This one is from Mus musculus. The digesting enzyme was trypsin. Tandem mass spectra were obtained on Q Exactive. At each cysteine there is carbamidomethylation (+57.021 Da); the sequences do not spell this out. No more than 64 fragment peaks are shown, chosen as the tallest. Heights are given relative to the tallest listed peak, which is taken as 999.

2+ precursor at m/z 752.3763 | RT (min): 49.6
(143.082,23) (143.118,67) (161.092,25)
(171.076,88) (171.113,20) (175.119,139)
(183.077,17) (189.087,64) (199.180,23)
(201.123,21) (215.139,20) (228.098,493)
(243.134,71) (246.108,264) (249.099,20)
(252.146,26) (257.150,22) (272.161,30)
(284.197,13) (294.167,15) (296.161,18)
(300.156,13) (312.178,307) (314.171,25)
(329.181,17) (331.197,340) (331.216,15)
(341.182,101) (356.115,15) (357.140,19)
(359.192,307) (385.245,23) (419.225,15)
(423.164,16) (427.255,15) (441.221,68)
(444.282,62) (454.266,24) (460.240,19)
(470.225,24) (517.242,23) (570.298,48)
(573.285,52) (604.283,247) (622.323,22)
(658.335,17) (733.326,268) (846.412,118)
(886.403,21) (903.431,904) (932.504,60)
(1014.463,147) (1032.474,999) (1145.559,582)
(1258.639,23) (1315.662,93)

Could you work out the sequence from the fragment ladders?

The precursor appears at m/z 752.3763 with charge 2+; its neutral mass is 1502.738 Da.

y series (read from the C-terminus; start 19.018, water plus a proton):
y1 175.119: +156.101 = R
y2 312.178: +137.059 = H
y3 441.221: +129.043 = E
y4 604.283: +163.062 = Y
y5 733.326: +129.043 = E
y6 846.412: +113.086 = L/I
y7 903.431: +57.019 = G
y8 1032.474: +129.043 = E
y9 1145.559: +113.085 = L/I
y10 1258.639: +113.080 = L/I
y11 1315.662: +57.023 = G
Delta (MH+ - last y): 188.08 = possibly S + T

Reading from the N-terminal end, the b series starts at a proton (1.007):
b2 189.087: +188.080 = possibly G + M, or S + T
b3 246.108: +57.021 = G
b4 359.192: +113.084 = L/I
b ion 658.335: +299.143 = an unread stretch

The steps fix [188.080]GLLEGLEYEHR, where a mass stands for residues that they leave open. L stands for leucine or isoleucine, which have the same mass.

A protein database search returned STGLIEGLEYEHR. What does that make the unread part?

188.080 Da is ST, whose residues add up to 188.080.
Total: 1502.737 Da calculated, 1502.738 Da from the precursor.

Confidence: 0.99
Explained peaks:
175.119	y1
312.178	y2
441.221	y3
604.283	y4
733.326	y5
846.412	y6
903.431	y7
1032.474	y8
1145.559	y9
573.285	y9(2+)
1258.639	y10
1315.662	y11
189.087	b2
246.108	b3
359.192	b4
658.335	b7
294.167	y2-H2O
886.403	y7-NH3
1014.463	y8-H2O
171.076	b2-H2O
228.098	b3-H2O
341.182	b4-H2O
454.266	b5-H2O
161.092	a2
331.197	a4
143.118	int. GL-CO
171.113	int. GL
215.139	int. IE-CO
243.134	int. IE
272.161	int. TGL
284.197	int. GLI
300.156	int. IEG
385.245	int. TGLI